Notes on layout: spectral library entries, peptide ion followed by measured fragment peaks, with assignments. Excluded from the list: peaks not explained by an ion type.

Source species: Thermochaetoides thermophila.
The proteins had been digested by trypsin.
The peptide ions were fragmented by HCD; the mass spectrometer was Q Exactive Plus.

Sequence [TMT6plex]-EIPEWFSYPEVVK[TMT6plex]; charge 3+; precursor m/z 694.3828
120.080	22	imm F
136.075	37	imm Y
159.091	23	imm W
199.107	9	int(PE-CO)
227.102	25	int(PE)
230.170	8	tag ion
326.170	11	int(PEV)
359.212	8	b1
376.275	38	y1
391.751	2	y5-H2O 2+
400.756	21	y5 2+
413.181	2	int(PEW)
444.301	5	a2
472.296	35	b2
475.343	39	y2
482.288	2	y6 2+
569.349	2	b3
574.411	35	y3
670.397	4	a4
685.443	3	y4-H2O
698.391	70	b4
703.454	21	y4
800.507	100	y5
856.475	8	a5
884.470	38	b5
963.571	4	y6
1003.543	2	a6
1031.539	10	b6
1050.602	5	y7
1100.559	31	b7-H2O
1118.570	16	b7
1253.638	4	a8
1263.623	5	b8-H2O
1281.633	6	b8
Estimated probability: 99%

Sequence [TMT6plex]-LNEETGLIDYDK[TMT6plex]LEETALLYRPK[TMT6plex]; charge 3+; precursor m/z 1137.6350
230.170	39	tag ion
315.259	10	a1
343.253	18	b1
376.274	7	y1
457.296	12	b2
473.327	19	y2
558.343	5	a3
586.339	12	b3
715.381	17	b4
792.493	5	y4
816.430	10	b5
873.450	6	b6
905.573	6	y5
925.500	15	b12 2+
960.089	82	y12 2+
982.043	12	b13 2+
986.534	13	b7
1009.095	5	y13-NH3 2+
1017.602	6	y13 2+
1046.562	16	b14 2+
1099.133	74	y14 2+
1111.085	20	b15 2+
1131.635	33	p-H2O 3+
1131.965	100	p-NH3 3+
1148.120	5	y15-NH3 2+
1156.653	14	y15 2+
1161.606	6	b16 2+
1190.749	13	y8
1197.120	10	b17 2+
1213.186	6	y16 2+
1214.644	33	b9
1253.663	6	b18 2+
1298.237	13	y18 2+
1310.208	6	b19 2+
1319.780	10	y9
1348.760	19	y19 2+
1413.290	13	y20 2+
1448.819	10	y10
1477.803	6	y21 2+
1492.731	24	b11
1534.830	16	y22 2+
1561.918	6	y11
Estimated probability: 99%

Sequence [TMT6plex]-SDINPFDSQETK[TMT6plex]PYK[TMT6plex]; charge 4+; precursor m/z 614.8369
120.080	7	imm F
136.075	5	imm Y
217.133	8	int(PF-CO)
230.170	22	tag ion
245.128	4	int(PF)
360.154	17	int(PFD)
376.274	18	y1
432.228	19	b2
497.327	7	y4 2+
539.340	6	y2
545.312	20	b3
547.851	17	y5 2+
612.373	21	y6 2+
619.359	5	y3-NH3
631.358	5	a4
636.391	44	y3
659.355	100	b4
676.402	7	y7 2+
719.917	28	y8 2+
768.427	6	y9-H2O 2+
768.927	7	y9-H2O 2+ isotope
777.431	51	y9 2+
850.966	9	y10 2+
899.489	5	y11 2+
903.473	5	b6
1018.503	6	b7
Estimated probability: 99%